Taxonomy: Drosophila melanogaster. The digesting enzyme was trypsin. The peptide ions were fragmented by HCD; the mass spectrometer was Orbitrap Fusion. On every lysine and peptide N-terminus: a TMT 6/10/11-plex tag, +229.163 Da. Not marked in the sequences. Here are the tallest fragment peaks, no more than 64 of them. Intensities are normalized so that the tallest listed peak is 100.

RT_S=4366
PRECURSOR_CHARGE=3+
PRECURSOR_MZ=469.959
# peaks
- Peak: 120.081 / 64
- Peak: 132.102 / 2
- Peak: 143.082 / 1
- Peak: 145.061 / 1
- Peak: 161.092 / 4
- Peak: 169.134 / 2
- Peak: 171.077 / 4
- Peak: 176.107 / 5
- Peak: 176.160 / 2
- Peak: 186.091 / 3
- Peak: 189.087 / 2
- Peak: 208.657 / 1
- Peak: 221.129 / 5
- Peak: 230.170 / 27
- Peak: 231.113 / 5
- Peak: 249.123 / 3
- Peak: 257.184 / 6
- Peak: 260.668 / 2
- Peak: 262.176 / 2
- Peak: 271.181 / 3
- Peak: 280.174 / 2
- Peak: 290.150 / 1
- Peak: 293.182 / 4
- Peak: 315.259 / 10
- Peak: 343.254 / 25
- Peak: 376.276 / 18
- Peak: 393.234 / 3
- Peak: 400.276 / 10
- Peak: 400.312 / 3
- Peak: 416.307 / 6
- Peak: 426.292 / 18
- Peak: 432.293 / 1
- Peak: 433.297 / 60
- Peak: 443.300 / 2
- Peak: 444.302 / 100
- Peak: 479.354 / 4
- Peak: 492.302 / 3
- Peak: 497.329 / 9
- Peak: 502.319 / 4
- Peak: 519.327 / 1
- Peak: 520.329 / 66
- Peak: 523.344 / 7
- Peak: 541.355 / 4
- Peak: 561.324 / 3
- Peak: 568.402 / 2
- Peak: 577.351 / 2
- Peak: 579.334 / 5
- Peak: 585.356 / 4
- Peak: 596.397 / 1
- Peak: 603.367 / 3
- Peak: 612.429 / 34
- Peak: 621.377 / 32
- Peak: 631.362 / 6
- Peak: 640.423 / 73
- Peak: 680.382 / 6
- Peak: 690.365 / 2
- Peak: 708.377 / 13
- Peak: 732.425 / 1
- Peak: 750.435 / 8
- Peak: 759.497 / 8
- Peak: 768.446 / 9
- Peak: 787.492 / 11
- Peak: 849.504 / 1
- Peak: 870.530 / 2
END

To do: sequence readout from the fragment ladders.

Precursor m/z = 469.959, charge = 3+, neutral mass = 1406.855 Da.

We read the y series from the C-terminus, starting from water plus a proton (19.018):
y1 376.276: +357.258 = K(+229.16)
y2 433.297: +57.021 = G
y3 520.329: +87.032 = S
y4 621.377: +101.048 = T
y5 768.446: +147.069 = F
Gap between the last y ion and the whole peptide (MH+): 639.42 = a gap that this step does not resolve

b fragments, read from the N-terminus, starting with one proton (1.007):
b1 343.254: +342.247 = L/I with the terminal +229.16
b2 444.302: +101.048 = T
b3 541.355: +97.053 = P
b4 640.423: +99.068 = V
b5 787.492: +147.069 = F

Peptide: LTPVFTSGK | calculated mass: 1406.854 Da. Telling L from I takes more than these masses.

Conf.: high
Identified fragments: y1 (376.28); y2 (433.30); y3 (520.33); y3(2+) (260.67); y4 (621.38); y5 (768.45); b1 (343.25); b2 (444.30); b3 (541.36); b4 (640.42); b5 (787.49); y3-18 (502.32); y4-18 (603.37); y5-18 (750.44); y6-18 (849.50); b2-18 (426.29); b3-18 (523.34); b6-18 (870.53); a1 (315.26); a2 (416.31); a4 (612.43); a5 (759.50); internal-SG (145.06); internal-TS-28 (161.09); internal-TS-18 (171.08); internal-TS (189.09); internal-FT-28 (221.13); internal-FT-18 (231.11); internal-FT (249.12); immonium F (120.08); tag ion (230.17)